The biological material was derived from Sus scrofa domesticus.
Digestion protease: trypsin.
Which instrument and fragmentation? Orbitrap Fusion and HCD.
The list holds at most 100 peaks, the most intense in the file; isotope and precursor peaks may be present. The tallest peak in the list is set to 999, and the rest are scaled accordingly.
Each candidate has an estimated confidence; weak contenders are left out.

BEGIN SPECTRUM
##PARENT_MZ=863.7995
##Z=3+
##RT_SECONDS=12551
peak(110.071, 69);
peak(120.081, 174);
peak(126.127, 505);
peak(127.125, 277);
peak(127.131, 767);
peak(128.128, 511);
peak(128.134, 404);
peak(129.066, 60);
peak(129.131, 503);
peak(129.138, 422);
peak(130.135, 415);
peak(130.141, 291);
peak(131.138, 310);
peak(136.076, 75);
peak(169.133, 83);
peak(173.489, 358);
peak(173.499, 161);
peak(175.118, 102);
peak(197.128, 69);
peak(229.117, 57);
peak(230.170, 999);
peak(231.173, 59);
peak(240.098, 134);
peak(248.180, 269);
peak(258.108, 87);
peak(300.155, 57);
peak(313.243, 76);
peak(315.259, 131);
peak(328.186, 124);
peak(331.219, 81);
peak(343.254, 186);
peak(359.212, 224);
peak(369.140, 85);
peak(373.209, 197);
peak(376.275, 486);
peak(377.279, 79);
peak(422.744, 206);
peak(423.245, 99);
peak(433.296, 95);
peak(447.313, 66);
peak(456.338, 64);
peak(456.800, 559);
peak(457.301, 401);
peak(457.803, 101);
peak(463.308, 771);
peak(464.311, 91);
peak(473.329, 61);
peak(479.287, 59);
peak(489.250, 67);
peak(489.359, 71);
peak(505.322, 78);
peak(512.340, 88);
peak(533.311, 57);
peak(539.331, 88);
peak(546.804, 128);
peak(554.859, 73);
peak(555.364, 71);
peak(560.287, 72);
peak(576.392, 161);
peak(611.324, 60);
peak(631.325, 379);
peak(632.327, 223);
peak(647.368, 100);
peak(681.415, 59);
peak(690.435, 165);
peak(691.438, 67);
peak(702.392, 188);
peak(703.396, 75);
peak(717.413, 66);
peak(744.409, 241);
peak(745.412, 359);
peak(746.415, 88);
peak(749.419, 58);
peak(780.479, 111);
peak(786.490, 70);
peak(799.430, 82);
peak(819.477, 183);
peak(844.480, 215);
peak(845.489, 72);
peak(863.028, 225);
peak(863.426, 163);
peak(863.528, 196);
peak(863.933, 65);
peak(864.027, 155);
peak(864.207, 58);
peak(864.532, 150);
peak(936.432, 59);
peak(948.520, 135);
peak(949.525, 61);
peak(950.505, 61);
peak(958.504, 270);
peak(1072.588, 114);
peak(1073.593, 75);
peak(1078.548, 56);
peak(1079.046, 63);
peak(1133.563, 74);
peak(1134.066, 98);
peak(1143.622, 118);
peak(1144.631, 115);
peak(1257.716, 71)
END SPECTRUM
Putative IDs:
1) [TMT6plex]-TPM[Oxidation]GIVLDALEQQEENISK[TMT6plex]: firm, 99%
Modifications: a TMT 6/10/11-plex tag on the N-terminus, oxidation on M3 and a TMT 6/10/11-plex tag on K19
Calculated monoisotopic mass: 2588.3773 Da
Precursor error: -0.2 ppm
Cleavages seen: 11 of 18
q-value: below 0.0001
Observed mass: 2588.377 Da
Explained peaks:
- 376.275: y1
- 463.308: y2
- 576.392: y3
- 690.435: y4
- 819.477: y5
- 948.520: y6
- 331.219: b1
- 745.412: b5
- 844.480: b6
- 1072.588: b8
- 1143.622: b9
- 681.415: b5-CH4SO
- 780.479: b6-CH4SO
- 717.413: a5
- 300.155: internal LDA
- 328.186: internal VLD
- 230.170: intact tag
- 126.127: reporter
- 127.125: reporter
- 127.131: reporter
- 128.128: reporter
- 128.134: reporter
- 129.131: reporter
- 129.138: reporter
- 130.135: reporter
- 130.141: reporter
- 131.138: reporter
- 231.173: intact tag M+1
- 377.279: y1 M+1
- 464.311: y2 M+1
- 691.438: y4 M+1
- 746.415: b5 M+1
- 845.489: b6 M+1
- 949.525: y6 M+1
- 1073.593: b8 M+1
- 1144.631: b9 M+1
Further peaks fit a co-eluting peptide: [TMT6plex]-SGDAAIVDMVPGK[TMT6plex]PMC[Carbamidomethyl]VESFSDYPPLGR/4 at m/z 864.19, with y1 175.118, b3 489.250, y5 539.331, b4 560.287, b5 631.325, y6 702.392, b6 744.409, b8 958.504